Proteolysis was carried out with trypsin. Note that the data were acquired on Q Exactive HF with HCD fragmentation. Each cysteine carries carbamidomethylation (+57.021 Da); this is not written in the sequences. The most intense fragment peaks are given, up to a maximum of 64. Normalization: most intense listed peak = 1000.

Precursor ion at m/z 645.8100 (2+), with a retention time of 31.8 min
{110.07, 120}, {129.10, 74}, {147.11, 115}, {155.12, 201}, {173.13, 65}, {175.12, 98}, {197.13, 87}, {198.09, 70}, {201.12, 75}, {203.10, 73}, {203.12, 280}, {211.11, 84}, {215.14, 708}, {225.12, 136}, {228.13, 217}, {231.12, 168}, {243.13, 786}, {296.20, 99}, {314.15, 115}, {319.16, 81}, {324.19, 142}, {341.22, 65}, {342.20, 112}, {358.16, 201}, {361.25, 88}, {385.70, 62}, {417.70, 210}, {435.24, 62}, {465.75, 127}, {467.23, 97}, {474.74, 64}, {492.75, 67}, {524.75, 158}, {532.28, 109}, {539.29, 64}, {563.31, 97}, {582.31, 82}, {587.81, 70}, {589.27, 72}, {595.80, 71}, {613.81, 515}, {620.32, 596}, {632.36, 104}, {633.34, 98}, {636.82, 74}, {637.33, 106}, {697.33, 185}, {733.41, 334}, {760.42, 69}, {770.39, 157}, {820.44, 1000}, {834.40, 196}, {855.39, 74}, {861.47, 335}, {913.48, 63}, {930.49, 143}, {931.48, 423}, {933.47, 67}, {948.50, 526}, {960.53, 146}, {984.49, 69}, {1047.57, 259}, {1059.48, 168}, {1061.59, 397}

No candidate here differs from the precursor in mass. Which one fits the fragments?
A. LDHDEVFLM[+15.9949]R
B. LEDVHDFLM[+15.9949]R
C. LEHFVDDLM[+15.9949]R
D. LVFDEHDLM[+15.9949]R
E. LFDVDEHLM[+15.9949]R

Which one? B, LEDVHDFLM[+15.9949]R.

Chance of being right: 99%
Marked peaks: immonium H 110.07, y1 175.12, a2 215.14, b2-H2O 225.12, b2 243.13, b3 358.16, y6-CH4SO++ 385.70, y6++ 417.70, y3 435.24, y7++ 467.23, y8-CH4SO++ 492.75, y8++ 524.75, y4 582.31, y9++ 589.27, prec-CH4SO++ 613.81, y5-CH4SO 633.34, y5 697.33, y6-CH4SO 770.39, y6 834.40, y7 933.47, y8-CH4SO 984.49
Another precursor seems to contribute: VMTVTQTLVDGK (2+), giving y1 147.11, y3 319.16, b5 532.28, y7 760.42, y8 861.47, y10 1061.59